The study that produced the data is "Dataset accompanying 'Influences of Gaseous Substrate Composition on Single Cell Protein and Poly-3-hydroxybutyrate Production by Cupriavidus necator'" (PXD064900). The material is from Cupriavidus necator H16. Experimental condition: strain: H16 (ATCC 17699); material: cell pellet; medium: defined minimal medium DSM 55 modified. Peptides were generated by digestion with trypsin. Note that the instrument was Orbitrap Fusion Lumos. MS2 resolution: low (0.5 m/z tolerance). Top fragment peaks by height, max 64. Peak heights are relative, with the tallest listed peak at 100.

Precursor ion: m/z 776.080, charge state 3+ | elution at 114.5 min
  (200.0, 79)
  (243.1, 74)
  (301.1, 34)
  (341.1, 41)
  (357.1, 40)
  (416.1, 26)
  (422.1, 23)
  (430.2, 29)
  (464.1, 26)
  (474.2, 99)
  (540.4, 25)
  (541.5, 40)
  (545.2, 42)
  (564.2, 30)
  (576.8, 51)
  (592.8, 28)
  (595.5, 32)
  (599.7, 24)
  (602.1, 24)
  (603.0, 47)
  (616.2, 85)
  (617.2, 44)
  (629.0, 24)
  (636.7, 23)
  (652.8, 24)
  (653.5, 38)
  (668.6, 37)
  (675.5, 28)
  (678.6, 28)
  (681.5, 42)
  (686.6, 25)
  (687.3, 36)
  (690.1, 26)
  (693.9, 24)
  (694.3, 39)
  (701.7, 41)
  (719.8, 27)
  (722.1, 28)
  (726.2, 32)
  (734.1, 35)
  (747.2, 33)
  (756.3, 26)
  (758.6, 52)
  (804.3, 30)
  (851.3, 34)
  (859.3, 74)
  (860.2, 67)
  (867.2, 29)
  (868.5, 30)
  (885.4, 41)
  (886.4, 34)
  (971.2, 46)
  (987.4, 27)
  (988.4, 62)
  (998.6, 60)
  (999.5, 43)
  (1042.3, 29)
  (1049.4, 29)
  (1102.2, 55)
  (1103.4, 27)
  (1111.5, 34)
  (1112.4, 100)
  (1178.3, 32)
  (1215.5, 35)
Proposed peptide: IEIGKENTIIIDGAGDAAAIEGR
Estimated confidence: high, 99%
Explained intensity: 32%
Backbone bonds with an ion: 10 of 22
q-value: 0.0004
Species: Cupriavidus necator
Residues the ladder does not order: I1-E2, I3-T8, I11-D12, G13-A14, G15-D16, I20-R23
Annotated peaks: {"b(2)": 243.1, "y(9)^2": 430.2, "y(4)": 474.2, "y(5)": 545.2, "y(13)-NH3^2 or y(13)-H2O^2": 599.7, "y(6)": 616.2, "y(6) isotope": 617.2, "y(7)": 687.3, "y(9)": 859.3, "b(8)-NH3": 868.5, "b(8)": 885.4, "y(11)": 987.4, "b(9)": 998.6, "b(9) isotope": 999.5, "y(21)^2": 1042.3, "b(10)": 1111.5, "y(13)": 1215.5}